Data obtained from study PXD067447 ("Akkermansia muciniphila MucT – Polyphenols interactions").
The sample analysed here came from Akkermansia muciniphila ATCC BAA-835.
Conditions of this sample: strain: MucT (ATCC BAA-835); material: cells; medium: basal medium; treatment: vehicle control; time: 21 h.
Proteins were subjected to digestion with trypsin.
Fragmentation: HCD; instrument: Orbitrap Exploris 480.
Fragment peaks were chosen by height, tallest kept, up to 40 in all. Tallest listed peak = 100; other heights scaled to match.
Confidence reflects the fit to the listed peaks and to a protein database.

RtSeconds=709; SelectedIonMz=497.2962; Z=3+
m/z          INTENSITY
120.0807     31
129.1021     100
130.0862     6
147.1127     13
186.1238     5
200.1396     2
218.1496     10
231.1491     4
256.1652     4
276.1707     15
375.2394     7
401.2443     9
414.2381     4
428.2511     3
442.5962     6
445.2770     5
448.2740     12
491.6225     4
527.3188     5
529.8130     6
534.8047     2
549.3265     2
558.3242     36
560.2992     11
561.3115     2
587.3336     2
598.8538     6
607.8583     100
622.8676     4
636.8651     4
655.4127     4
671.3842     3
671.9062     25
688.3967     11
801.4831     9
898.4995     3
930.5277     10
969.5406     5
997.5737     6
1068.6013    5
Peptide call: FKVGKELKDQVAK
Conf.: 99%
PTMs: none; Molecular formula: C68H116N18O19; Theoretical neutral mass: 1488.8664 Da; Precursor mass error: +0.2 ppm; Cleavages seen: 12 of 12; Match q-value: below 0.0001; Source protein: Histone family protein DNA-binding protein (Amuc_0281, B2UMR7); Position in protein: 84-96; Species: Akkermansia muciniphila; Neutral mass: 1488.867 Da; Stretches of unproven order: none
Interpreted peaks:
120.0807,Imm-F
129.1021,y1-18
130.0862,y1-17
147.1127,y1
186.1238,int GK
200.1396,y2-18
218.1496,y2
276.1707,b2
375.2394,b3
401.2443,y7^2
428.2511,y4-17
445.2770,y4
448.2740,y12^3
491.6225,prec-17^3
529.8130,y9^2
558.3242,y10^2
560.2992,y5
587.3336,b10^2
598.8538,y11-18^2
607.8583,y11^2
636.8651,b11^2
671.3842,b6-18
671.9062,y12^2
688.3967,y6
801.4831,y7
930.5277,y8